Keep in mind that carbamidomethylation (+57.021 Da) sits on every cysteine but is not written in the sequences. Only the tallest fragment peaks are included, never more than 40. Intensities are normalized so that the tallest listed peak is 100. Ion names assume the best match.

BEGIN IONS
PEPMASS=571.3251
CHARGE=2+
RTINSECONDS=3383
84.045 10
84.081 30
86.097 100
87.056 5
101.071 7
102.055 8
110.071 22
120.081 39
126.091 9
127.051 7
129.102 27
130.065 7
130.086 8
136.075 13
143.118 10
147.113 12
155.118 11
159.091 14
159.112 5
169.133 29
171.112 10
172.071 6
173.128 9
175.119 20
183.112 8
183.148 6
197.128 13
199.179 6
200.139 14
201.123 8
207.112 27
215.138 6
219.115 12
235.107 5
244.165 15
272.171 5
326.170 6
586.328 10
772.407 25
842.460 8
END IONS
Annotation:
mz,ion
147.113,y1 +K
842.460,y8
201.123,b2 +IS
129.102,y1-H2O
130.086,y1-NH3
183.112,b2-H2O
173.128,a2
326.170,int PDL
84.045,immonium E-H2O
84.081,immonium K-NH3
86.097,immonium L/I
102.055,immonium E
What it could be:
1) ISVGEAPDLIK 90%
Matched intensity: 40%; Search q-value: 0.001; Protein match: GOLD domain-containing protein (PANT1444_LOCUS6838, A0A7S0ECA5); Protein positions: 108-118; Species: Phaeocystis antarctica; Measured neutral mass: 1140.636 Da; Order not fixed by the main ion series: I1-S2, G4-I10

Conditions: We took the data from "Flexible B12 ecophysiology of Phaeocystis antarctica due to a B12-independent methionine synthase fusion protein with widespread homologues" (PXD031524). The sample derives from Phaeocystis antarctica. Proteins were cut into peptides with trypsin. What were the spectra measured on? Q Exactive.